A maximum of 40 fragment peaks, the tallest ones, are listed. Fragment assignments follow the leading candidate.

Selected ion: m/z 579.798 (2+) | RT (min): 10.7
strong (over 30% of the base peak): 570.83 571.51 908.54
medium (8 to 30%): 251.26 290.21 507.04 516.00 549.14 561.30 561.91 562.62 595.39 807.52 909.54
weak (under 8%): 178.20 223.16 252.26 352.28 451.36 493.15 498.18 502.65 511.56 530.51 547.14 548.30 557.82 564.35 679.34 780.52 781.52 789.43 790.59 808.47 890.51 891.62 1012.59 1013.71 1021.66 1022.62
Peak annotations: 595.39 y4, 807.52 y6 +PD, 908.54 y7 +T, 1021.66 y8 +L, 511.56 y8++, 251.26 b2 +HL, 352.28 b3 +T, 564.35 b5 +PD, 1012.59 b8 +RYE, 507.04 b8++, 789.43 y6-H2O, 890.51 y7-H2O, 223.16 a2, 570.83 precursor-H2O++, 790.59 y6-H2O isotope, 808.47 y6 isotope, 891.62 y7-H2O isotope, 909.54 y7 isotope, 1013.71 b8 isotope, 1022.62 y8 isotope
ID: HLTPDRYEK (prob. 99%)
Share of listed intensity explained: 65%
Bonds covered: 5 of 8
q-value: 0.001
Precursor neutral mass: 1157.581 Da
Residues the ladder does not order: P4-D5, R6-E8

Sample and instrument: The sample was prepared from Magallana gigas. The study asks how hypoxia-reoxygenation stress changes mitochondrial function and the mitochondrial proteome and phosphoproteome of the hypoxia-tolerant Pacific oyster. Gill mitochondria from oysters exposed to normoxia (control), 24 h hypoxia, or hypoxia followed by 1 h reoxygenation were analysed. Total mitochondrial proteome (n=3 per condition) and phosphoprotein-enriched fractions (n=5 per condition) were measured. Sample details: material: gill mitochondria. Proteolysis was carried out with trypsin. Ion dissociation was performed by CID. Fragments were measured at unit resolution, so match them within 0.5 m/z.